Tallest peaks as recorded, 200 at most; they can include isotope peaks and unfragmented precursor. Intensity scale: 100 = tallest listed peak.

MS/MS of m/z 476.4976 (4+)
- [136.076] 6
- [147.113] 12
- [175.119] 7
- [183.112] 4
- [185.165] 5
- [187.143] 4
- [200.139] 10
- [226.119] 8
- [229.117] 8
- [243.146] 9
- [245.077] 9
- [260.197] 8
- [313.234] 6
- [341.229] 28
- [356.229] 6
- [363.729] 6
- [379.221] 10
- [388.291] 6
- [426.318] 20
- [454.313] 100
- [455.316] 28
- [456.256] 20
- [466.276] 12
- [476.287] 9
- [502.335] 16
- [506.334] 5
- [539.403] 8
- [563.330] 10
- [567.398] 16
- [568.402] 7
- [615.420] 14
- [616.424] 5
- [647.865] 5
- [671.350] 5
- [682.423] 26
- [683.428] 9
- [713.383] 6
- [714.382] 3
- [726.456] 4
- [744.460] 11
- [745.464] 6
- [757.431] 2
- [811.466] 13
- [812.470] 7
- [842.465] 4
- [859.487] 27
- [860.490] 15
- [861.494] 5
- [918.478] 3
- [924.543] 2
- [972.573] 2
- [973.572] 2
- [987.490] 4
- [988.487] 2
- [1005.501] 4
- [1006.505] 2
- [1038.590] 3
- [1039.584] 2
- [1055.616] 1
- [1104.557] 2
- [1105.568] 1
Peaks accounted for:
- 175.119: y(1) +R
- 456.256: y(4) +PSP
- 671.350: y(7) +GSA
- 918.478: b(8)
- 1005.501: b(9) +S
- 1104.557: b(10) +V
- 987.490: b(9)-H2O
- 136.076: imm Y
- 988.487: b(9)-H2O isotope
- 1006.505: b(9) isotope
- 1105.568: b(10) isotope
Best hit: ADVERYIASVQGSAPSPR
P(correct): 90%
Alternative assignments: none close
Molecular formula: C81H131N25O28
Precursor error: +0.9 ppm
Bonds covered: 6 of 17
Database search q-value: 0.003
Looks chimeric with: RALLIDELNKLK, 3+, precursor 475.96. Ions: y(1) 147.113, y(2) 260.197, b(3) 341.229, y(3) 388.291, b(4) 454.313, y(4) 502.335, b(5) 567.398, y(5) 615.420, b(6) 682.423, y(6) 744.460, b(7) 811.466, y(7) 859.487, y(8) 972.573, b(9) 1038.590

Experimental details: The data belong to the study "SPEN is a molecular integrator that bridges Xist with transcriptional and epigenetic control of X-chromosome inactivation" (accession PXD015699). In terms of species, the sample is from Mus musculus. Conditions of this sample: material: nuclear extract; extract: GFP-trap immunoprecipitate. Proteins were proteolysed with trypsin. For these measurements the instrument was Q Exactive HF-X and fragmentation was done by HCD.